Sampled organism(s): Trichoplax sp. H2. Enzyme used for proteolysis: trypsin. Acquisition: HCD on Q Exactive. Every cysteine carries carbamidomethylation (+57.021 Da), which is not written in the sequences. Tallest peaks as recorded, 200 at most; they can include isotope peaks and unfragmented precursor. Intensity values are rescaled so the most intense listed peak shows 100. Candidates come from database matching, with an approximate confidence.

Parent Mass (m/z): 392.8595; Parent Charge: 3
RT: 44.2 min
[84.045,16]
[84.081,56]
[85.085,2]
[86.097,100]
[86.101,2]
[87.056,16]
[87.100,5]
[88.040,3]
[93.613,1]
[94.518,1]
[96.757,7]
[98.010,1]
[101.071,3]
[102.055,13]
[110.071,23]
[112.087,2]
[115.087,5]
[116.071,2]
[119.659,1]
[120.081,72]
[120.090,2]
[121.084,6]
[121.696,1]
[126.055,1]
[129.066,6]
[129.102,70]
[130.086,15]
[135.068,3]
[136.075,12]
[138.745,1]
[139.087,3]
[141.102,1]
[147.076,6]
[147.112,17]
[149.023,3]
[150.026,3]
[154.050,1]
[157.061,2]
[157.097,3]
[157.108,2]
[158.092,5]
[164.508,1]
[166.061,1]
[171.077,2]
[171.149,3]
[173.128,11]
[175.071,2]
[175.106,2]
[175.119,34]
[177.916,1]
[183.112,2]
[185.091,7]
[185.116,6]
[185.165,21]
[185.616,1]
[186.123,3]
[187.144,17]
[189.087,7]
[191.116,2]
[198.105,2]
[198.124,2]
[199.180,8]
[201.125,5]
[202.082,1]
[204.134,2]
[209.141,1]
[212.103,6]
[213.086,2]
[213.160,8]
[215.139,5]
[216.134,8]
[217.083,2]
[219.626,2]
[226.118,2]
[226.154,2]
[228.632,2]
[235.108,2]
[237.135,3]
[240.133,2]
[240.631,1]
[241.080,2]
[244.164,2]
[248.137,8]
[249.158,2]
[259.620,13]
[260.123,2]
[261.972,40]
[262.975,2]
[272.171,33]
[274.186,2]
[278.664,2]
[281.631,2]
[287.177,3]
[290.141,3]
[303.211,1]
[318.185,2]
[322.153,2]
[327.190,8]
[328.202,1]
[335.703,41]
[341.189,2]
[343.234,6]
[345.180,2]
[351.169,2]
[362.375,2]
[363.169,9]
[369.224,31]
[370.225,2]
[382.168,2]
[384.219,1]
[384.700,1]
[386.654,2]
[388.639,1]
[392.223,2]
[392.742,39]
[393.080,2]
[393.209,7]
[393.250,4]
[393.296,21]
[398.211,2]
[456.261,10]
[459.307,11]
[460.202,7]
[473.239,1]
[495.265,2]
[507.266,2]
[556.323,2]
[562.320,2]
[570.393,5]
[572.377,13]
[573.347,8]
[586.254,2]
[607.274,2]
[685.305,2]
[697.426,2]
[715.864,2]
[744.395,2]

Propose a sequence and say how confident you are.
SKEDFNSPPR
Certainty: near certain, 99%
Other possibilities: none found

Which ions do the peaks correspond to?
y1	175.119
y2	272.171
y3	369.224
y3^2	185.116
y4	456.261
y4^2	228.632
b2	216.134
b3	345.180
b4	460.202
b5	607.274
y1-H2O	157.108
y1-NH3	158.092
y4-H2O^2	219.626
b2-H2O	198.124
immonium E-H2O	84.045
immonium K-NH3	84.081
immonium N	87.056
immonium D	88.040
immonium E	102.055
immonium R-NH3	112.087
immonium F	120.081
immonium K-NH3 13C	85.085
immonium F 13C	121.084
y3^2 13C	185.616
y3 13C	370.225

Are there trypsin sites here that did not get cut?
1: after K2.

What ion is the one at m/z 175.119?
Assignment for m/z 175.119: y1, i.e. the last residue (R), charge 1+.

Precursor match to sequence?
The mass error is -0.4 ppm, as the calculated m/z is 392.8596.

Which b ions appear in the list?
b2, b3, b4 and b5.